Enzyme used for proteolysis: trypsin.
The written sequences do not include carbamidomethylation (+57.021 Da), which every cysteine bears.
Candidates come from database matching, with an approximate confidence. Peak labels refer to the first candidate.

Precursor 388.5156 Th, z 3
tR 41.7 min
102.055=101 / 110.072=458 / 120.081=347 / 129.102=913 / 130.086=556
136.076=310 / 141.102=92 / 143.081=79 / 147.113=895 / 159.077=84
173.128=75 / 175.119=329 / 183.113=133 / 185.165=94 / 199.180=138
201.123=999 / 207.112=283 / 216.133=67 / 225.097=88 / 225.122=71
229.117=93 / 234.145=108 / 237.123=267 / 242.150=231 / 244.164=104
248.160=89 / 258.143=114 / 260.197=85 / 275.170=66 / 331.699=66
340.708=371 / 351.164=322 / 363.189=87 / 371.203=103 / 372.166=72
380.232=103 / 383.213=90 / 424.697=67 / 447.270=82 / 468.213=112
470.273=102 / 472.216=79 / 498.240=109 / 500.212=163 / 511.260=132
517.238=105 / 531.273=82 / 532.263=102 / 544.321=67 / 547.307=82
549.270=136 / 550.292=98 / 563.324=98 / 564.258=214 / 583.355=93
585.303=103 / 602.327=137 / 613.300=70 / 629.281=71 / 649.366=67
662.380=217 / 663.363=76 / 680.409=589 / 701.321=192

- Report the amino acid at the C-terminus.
  Residue: lysine (K).

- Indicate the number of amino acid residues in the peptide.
  Residue count: 10.

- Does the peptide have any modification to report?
  Negative.

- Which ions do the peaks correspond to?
  102.055 (imm. E) | 110.072 (imm. H) | 120.081 (imm. F) | 129.102 (y1-H2O) | 130.086 (y1-NH3) | 147.113 (y1) | 201.123 (a2) | 229.117 (b2) | 258.143 (y2-H2O) | 351.164 (y6++) | 363.189 (y3) | 372.166 (internal-SFH) | 424.697 (y7++) | 468.213 (y8++) | 500.212 (b9-H2O++) | 564.258 (y5) | 701.321 (y6)

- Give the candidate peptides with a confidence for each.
  DLSFHSNSEK
Confidence in the match: confident

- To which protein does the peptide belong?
  Immunoglobulin-like domain-containing receptor 2 (Ildr2, B5TVM2), residues 631 to 640.